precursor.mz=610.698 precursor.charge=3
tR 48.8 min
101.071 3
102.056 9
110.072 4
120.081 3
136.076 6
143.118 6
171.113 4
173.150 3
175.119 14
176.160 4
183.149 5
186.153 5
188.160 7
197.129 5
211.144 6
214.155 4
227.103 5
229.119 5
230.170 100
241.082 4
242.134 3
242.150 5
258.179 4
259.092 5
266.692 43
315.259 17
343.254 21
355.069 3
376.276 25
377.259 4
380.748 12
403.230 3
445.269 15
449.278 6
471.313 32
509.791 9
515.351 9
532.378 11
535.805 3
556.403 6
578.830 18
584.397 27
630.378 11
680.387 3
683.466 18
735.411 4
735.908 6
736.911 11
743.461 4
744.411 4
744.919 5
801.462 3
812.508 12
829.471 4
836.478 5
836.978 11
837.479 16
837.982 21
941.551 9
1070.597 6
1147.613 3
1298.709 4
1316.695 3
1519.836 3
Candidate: (+229.16)-IEQDLLEK(+100.02)RK(+229.16) [more likely than not, 80%] or (+229.16)-IQEDLLEK(+100.02)RK(+229.16) [less likely, 5%]
The order of two neighbouring residues is in doubt.
Explained peaks (best match): 376.276 (y1), 532.378 (y2), 266.692 (y2^2+), 380.748 (y3^2+), 445.269 (y4^2+), 744.411 (y9^2+), 343.254 (b1), 941.551 (b6), 1070.597 (b7), 1298.709 (b8), 515.351 (y2-NH3), 258.179 (y2-NH3^2+), 743.461 (y3-NH3), 735.411 (y9-H2O^2+), 735.908 (y9-NH3^2+), 315.259 (a1), 101.071 (imm(Q)), 102.056 (imm(E)), 230.170 (cleaved tag)

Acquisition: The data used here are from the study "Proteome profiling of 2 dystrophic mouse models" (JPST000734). Material from Mus musculus was analysed. The sample: strain: C57BL/6 background; material: tibialis anterior muscle; health: mixed: healthy and Duchenne muscular dystrophy models; time: 80 weeks of age; multiplexed genotypes: wild type, mdx, mdx52 (3 mice each); fraction: IEF fraction 48. Cleavage enzyme: trypsin. Mass spectrometer Q Exactive, fragmentation HCD.